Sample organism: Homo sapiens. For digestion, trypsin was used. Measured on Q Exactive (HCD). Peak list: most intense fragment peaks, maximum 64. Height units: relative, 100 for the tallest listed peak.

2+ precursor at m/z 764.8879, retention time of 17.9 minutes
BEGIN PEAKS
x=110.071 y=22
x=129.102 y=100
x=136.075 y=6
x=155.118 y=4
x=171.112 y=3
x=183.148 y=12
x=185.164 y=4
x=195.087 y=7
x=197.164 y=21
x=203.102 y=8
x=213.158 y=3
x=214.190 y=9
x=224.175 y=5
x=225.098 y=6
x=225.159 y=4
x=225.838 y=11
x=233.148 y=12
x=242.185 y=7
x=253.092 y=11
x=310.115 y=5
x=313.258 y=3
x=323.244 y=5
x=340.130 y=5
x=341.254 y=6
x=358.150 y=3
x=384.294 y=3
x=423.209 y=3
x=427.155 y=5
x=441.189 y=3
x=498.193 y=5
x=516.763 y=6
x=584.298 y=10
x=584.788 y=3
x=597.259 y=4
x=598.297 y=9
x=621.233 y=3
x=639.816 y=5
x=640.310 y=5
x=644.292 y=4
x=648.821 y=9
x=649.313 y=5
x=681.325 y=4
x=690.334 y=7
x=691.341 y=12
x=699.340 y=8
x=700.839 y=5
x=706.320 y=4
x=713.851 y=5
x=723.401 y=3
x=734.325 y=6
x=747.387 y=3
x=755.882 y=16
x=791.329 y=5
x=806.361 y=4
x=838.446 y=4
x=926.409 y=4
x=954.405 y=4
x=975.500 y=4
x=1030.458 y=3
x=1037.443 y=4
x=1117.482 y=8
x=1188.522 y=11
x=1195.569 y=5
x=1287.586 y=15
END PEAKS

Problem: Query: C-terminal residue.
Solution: Leucine or isoleucine (L/I).

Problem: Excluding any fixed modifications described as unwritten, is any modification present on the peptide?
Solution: No, there is none to report.

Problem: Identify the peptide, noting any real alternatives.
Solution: KIVASSHDHGYTTL
Est. probability: 0.99

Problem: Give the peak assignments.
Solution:
233.148 y2
691.341 y6
806.361 y7
1030.458 y9
1117.482 y10
1188.522 y11
1287.586 y12
644.292 y12^2+
700.839 y13^2+
242.185 b2
341.254 b3
723.401 b7
838.446 b8
975.500 b9
516.763 b10^2+
1195.569 b11
598.297 b11^2+
648.821 b12^2+
699.340 b13^2+
224.175 b2-H2O
225.159 b2-NH3
323.244 b3-H2O
639.816 b12-H2O^2+
640.310 b12-NH3^2+
690.334 b13-H2O^2+
214.190 a2
313.258 a3
755.882 p-H2O^2+
171.112 int(VA)
185.164 int(IV-CO)
195.087 int(HG)
203.102 int(TT)
213.158 int(IV)
225.098 int(SH)
253.092 int(HD)
310.115 int(DHG)
358.150 int(HGY)
427.155 int(SSHD)
110.071 immonium H
136.075 immonium Y

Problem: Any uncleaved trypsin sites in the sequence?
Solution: The peptide has 1, after K1.

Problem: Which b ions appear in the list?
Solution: b2, b3, b7, b8, b9, b10, b11, b12 and b13.